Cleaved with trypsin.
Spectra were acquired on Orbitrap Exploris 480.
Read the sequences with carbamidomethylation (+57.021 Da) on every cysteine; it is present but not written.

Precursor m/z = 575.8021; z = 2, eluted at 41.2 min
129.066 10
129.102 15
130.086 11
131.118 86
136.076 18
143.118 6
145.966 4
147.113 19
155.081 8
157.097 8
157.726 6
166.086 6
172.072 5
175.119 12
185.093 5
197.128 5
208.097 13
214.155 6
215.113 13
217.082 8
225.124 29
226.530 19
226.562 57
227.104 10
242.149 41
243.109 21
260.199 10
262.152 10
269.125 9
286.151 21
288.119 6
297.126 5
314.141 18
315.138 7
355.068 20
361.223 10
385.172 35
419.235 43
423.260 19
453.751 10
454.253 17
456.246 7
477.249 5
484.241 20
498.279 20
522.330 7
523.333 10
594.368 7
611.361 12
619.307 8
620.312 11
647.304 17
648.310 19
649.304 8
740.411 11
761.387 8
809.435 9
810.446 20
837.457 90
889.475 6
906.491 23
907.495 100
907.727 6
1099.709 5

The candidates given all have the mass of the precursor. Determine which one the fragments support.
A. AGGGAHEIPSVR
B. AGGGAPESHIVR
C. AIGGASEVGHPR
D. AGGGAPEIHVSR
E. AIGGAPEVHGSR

It's D: AGGGAPEIHVSR.

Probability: 99%
Peaks accounted for:
ion	m/z
b(2)	129.066
internal-GGG	172.072
y(1)	175.119
a(4)	215.113
b(4)	243.109
y(2)	262.152
a(5)	286.151
b(5)	314.141
y(3)	361.223
y(7)(2+)	419.235
internal-PEIH	477.249
y(4)	498.279
y(5)	611.361
y(6)	740.411
y(7)	837.457